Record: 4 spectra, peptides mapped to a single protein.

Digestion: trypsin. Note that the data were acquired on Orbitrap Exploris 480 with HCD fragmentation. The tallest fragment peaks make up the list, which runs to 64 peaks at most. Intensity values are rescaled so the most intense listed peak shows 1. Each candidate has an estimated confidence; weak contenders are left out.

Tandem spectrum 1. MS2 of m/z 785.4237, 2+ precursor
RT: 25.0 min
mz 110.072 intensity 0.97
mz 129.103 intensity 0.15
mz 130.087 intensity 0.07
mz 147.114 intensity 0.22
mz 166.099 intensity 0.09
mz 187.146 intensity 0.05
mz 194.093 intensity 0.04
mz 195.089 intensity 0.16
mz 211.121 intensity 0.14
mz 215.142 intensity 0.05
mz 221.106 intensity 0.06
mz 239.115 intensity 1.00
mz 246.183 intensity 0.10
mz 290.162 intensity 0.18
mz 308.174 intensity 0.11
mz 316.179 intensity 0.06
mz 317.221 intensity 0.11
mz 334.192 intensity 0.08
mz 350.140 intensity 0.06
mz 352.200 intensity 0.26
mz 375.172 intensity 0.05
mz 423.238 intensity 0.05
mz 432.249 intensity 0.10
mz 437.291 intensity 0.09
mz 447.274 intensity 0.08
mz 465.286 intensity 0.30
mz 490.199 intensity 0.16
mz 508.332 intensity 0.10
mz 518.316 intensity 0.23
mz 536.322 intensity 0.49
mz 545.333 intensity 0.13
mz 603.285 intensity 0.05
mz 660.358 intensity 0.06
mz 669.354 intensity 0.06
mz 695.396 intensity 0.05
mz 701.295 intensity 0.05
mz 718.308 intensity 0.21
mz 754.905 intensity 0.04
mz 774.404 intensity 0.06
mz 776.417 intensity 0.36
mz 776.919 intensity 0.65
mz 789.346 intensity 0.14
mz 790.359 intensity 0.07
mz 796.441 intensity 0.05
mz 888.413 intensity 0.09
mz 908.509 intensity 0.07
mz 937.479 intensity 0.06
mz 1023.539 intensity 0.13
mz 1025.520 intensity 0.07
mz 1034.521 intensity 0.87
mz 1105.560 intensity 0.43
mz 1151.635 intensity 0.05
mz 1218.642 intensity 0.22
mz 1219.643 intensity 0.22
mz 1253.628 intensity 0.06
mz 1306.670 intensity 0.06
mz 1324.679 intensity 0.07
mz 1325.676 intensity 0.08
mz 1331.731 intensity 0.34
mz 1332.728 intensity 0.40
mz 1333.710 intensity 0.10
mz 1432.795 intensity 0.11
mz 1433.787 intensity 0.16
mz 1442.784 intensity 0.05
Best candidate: HTLLAPYNDLDAVK
Confidence: 99%
Labelled peaks: b2 = 239.115 | immonium H = 110.072 | y9 = 1034.521 | p-H2O^2 isotope = 776.919 | b5 = 536.322 | y10 = 1105.560 | y12 isotope = 1332.728 | p-H2O^2 = 776.417 | y12 = 1331.731 | b4 = 465.286 | b3 = 352.200 | b5-H2O = 518.316 | y11 isotope = 1219.643 | y1 = 147.114 | y11 = 1218.642 | internal PYNDLD = 718.308 | internal PYND = 490.199 | y1-H2O = 129.103 | a2 = 211.121 | y5 = 545.333 | y3 = 317.221 | y4 = 432.249 | y2 = 246.183 | a4 = 437.291 | b3-H2O = 334.192 | b4-H2O = 447.274 | b9 = 1025.520 | y1-NH3 = 130.087 | b2-H2O = 221.106 | y6 = 660.358 | b11 = 1253.628 | y7 = 774.404 | internal TL-CO = 187.146 | internal TL = 215.142 | internal PYNDL = 603.285 | internal PYN = 375.172 | b7 = 796.441

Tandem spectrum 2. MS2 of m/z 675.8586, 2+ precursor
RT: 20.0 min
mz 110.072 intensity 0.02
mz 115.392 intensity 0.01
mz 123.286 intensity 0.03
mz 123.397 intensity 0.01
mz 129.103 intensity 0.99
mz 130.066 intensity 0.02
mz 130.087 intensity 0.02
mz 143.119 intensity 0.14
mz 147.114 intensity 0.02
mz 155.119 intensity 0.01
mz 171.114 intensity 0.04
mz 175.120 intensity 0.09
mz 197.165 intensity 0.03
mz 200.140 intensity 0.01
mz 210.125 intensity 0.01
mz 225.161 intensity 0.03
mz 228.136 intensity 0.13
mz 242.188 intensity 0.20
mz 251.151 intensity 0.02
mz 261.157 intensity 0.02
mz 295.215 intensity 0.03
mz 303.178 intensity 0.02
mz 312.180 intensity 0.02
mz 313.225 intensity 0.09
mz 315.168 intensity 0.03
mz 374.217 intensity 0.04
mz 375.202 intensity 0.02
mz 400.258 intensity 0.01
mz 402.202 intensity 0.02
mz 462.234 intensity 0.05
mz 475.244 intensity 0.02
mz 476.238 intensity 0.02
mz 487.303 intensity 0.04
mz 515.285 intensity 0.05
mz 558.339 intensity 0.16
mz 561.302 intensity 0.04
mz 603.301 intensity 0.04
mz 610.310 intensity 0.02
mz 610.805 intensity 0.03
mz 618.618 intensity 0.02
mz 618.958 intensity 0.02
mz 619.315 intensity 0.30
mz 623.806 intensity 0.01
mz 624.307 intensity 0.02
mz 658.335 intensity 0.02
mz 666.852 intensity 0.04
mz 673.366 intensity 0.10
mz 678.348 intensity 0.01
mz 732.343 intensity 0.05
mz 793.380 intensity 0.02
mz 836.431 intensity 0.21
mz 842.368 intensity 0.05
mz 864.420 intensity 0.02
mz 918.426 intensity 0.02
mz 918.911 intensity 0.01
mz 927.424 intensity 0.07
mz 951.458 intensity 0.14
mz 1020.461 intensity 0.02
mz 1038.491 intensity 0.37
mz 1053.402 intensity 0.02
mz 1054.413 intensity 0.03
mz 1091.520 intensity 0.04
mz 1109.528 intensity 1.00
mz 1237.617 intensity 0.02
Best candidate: LKASDYDALAQR
Confidence: 99%
Labelled peaks: y10 = 1109.528 | y9 = 1038.491 | y11^2 = 619.315 | y7 = 836.431 | b2 = 242.188 | y5 = 558.339 | y8 = 951.458 | y6 = 673.366 | b3 = 313.225 | y1 = 175.120 | b5 = 515.285 | y3 = 374.217 | p-H2O^2 = 666.852 | y4 = 487.303 | y10-H2O = 1091.520 | y11-NH3^2 = 610.805 | b2-NH3 = 225.161 | b3-H2O = 295.215 | y11-H2O^2 = 610.310 | b7 = 793.380 | y2 = 303.178 | y11 = 1237.617 | b8 = 864.420 | internal KASD = 402.202 | internal KA = 200.140 | b4 = 400.258 | b6 = 678.348

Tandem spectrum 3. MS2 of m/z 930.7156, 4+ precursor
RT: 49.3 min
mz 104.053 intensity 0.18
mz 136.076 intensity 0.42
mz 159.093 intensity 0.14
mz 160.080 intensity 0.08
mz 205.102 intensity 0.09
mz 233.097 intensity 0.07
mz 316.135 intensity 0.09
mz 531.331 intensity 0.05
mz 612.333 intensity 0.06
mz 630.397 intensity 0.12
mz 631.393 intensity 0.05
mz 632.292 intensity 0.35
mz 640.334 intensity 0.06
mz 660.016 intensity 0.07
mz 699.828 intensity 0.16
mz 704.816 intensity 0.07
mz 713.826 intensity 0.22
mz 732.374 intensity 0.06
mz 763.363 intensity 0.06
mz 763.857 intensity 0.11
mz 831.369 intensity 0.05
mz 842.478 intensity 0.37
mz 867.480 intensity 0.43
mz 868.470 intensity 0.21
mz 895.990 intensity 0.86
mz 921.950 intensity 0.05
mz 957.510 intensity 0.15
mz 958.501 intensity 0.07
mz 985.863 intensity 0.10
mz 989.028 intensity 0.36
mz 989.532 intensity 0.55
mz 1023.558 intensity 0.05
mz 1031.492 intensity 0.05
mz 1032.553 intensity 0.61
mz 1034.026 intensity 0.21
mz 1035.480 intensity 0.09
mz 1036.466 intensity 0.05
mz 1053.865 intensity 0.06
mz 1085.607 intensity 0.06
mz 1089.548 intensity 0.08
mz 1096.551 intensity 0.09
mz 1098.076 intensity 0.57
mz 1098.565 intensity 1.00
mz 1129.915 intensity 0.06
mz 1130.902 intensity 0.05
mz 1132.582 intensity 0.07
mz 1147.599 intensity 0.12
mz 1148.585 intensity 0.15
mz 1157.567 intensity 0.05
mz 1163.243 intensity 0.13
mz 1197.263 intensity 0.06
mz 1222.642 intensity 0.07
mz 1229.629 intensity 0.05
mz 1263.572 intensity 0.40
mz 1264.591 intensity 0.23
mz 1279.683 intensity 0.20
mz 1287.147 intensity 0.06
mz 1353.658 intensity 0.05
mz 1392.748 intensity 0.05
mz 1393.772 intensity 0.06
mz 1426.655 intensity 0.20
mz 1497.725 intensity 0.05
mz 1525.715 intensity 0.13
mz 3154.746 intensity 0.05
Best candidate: MTTVEGREMLDYVMSWGPMLLGHKDPDVTAAIR
Confidence: 99%
Labelled peaks: y17^2 = 895.990 | y19^2 = 1032.553 | y20^2 = 1098.076 | y18^2 isotope = 989.532 | y16^2 = 867.480 | immonium Y = 136.076 | b11 = 1263.572 | y8 = 842.478 | y18^2 = 989.028 | b11^2 = 632.292 | b12^2 = 713.826 | y12 = 1279.683 | b12 = 1426.655 | immonium M = 104.053 | y9 = 957.510 | immonium W = 159.093 | b13 = 1525.715 | y31^3 = 1163.243 | y6 = 630.397 | y21^2 = 1147.599 | y29^3 = 1096.551 | a2 = 205.102 | b9 = 1035.480 | b3-H2O = 316.135 | y20-NH3^2 = 1089.548 | y11 = 1222.642 | b2 = 233.097 | b12-H2O^2 = 704.816 | y10 = 1085.607 | b13^2 = 763.363 | y20^3 = 732.374 | y13 = 1392.748 | y5 = 531.331 | y19-H2O^2 = 1023.558 | a13 = 1497.725

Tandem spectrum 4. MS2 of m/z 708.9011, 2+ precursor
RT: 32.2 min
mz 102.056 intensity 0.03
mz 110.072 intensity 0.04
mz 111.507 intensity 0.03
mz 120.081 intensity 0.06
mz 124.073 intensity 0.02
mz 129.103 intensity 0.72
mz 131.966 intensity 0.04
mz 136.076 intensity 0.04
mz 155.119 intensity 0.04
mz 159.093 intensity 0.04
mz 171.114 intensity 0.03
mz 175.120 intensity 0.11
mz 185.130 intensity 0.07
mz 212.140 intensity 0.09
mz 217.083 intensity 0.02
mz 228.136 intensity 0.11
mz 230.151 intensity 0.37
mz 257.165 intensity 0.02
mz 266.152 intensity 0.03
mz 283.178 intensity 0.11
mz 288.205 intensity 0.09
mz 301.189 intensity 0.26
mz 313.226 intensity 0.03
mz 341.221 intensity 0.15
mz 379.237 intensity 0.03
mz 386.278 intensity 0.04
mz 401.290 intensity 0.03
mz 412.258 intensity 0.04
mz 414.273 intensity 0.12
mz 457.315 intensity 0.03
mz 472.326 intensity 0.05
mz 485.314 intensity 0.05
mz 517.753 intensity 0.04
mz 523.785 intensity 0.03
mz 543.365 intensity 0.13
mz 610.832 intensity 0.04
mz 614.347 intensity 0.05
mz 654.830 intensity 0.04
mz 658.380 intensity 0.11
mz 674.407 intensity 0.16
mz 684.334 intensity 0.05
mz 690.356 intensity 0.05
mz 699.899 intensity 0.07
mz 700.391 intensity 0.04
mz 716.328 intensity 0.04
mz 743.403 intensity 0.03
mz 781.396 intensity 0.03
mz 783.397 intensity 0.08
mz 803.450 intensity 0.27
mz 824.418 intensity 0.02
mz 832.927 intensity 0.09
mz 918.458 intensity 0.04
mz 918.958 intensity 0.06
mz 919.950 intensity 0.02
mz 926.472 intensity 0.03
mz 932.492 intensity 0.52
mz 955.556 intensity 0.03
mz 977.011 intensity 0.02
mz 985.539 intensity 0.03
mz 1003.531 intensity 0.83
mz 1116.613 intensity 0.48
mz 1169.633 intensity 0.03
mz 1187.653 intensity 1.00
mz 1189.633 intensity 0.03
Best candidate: TKALAEEMAAILR
Confidence: 99%
Labelled peaks: y11 = 1187.653 | y9 = 1003.531 | y8 = 932.492 | y10 = 1116.613 | b2 = 230.151 | y7 = 803.450 | b3 = 301.189 | y6 = 674.407 | y5 = 543.365 | b4 = 414.273 | y12^2 = 658.380 | y1 = 175.120 | b3-H2O = 283.178 | b2-H2O = 212.140 | y2 = 288.205 | internal AL = 185.130 | p-H2O^2 = 699.899 | b5 = 485.314 | y4 = 472.326 | a4 = 386.278 | p-NH3^2 = 700.391 | b7 = 743.403 | y11-H2O = 1169.633 | internal KAL = 313.226 | immonium E = 102.056 | a5 = 457.315 | y3 = 401.290

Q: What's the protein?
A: Glutamate-1-semialdehyde 2,1-aminomutase (hemL, A0A4P6HX69, Solidesulfovibrio carbinolicus).

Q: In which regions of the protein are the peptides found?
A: MTTVEGREMLDYVMSWGPMLLGHKDPDVTAAIR (44-76), HTLLAPYNDLDAVK (175-188), LKASDYDALAQR (314-325), TKALAEEMAAILR (326-338).

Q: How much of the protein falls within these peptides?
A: Out of 421 residues, 72; that is 17%.